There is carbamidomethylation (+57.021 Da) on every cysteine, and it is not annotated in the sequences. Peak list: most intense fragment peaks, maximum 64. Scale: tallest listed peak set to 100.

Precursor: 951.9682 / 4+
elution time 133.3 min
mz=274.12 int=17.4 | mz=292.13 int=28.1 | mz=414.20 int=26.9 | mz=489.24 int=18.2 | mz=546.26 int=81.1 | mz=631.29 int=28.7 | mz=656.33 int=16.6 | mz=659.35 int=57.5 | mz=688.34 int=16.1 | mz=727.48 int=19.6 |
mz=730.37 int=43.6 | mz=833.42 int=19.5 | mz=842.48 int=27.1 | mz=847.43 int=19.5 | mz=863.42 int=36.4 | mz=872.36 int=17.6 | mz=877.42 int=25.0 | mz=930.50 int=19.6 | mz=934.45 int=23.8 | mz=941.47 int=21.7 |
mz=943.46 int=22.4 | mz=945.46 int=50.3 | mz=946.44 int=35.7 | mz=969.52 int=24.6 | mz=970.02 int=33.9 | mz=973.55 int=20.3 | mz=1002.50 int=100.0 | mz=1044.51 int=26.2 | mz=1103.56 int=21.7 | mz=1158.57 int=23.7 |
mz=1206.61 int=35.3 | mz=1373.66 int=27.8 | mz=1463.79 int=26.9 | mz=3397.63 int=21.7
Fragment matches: 489.24: y4+; 546.26: y5+ +G; 659.35: y6+ +I; 730.37: y7+ +A; 945.46: y9+ +SQ; 1002.50: y10+ +G; 292.13: b2+ +YQ; 863.42: b7+; 274.12: b2-H2O+
Possible identities: {"YQTTQQLQTLEQQSASLQQDIEQLGSQAIGAQDR": "low, 60%"}

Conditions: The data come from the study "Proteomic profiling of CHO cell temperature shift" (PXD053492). The sample is from Cricetulus griseus. Experimental condition: strain: CHO-K1 (monoclonal antibody producing); material: cells; medium: SFM-II; treatment: 37 °C (no shift). Protease: trypsin. Instrument: Orbitrap Eclipse (fragmentation by HCD).